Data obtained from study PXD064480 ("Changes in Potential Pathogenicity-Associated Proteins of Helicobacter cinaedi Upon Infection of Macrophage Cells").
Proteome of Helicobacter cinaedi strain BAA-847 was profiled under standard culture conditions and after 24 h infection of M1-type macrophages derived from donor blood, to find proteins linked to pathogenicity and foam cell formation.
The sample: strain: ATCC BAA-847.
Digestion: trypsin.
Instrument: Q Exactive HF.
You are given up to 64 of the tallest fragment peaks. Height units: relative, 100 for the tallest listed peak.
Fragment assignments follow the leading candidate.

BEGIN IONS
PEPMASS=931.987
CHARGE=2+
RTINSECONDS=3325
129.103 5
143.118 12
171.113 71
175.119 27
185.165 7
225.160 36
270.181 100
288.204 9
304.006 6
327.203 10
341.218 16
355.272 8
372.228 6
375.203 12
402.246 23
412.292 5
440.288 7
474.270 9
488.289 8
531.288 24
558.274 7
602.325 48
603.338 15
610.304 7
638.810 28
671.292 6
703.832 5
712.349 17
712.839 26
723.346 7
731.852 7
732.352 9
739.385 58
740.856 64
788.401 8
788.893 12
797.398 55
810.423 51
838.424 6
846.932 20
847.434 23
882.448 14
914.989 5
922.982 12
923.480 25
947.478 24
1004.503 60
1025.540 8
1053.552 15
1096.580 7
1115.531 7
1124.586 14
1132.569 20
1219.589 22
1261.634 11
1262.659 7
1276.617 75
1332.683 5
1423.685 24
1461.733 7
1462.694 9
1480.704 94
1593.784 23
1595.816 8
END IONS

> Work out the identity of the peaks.
175.119 y1 | 288.204 y2 | 402.246 y3 | 531.288 y4 | 602.325 y5 | 739.385 y6 | 810.423 y7 | 947.478 y8 | 1004.503 y9 | 1132.569 y10 | 1219.589 y11 | 610.304 y11++ | 1276.617 y12 | 638.810 y12++ | 1423.685 y13 | 712.349 y13++ | 1480.704 y14 | 740.856 y14++ | 1593.784 y15 | 797.398 y15++ | 846.932 y16++ | 882.448 y17++ | 171.113 b2 | 270.181 b3 | 440.288 b5 | 1053.552 b11 | 1124.586 b12 | 1261.634 b13 | 1332.683 b14 | 1461.733 b15 | 1115.531 y10-NH3 | 558.274 y10-NH3++ | 703.832 y13-NH3++ | 1462.694 y14-H2O | 731.852 y14-H2O++ | 838.424 y16-NH3++ | 143.118 a2 | 412.292 a5 | 922.982 precursor-H2O++ | 923.480 precursor-NH3++ | 341.218 int(AVIG) | 375.203 int(IGFG) | 732.352 y14-H2O++ isotope | 847.434 y16++ isotope

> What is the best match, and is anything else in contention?
  VAVIGFGSQGHAHAENLR (almost certain)

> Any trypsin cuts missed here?
The peptide contains none.

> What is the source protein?
Ketol-acid reductoisomerase (NADP(+)) (ilvC, A0AAI8MPY0), residues 21 to 38.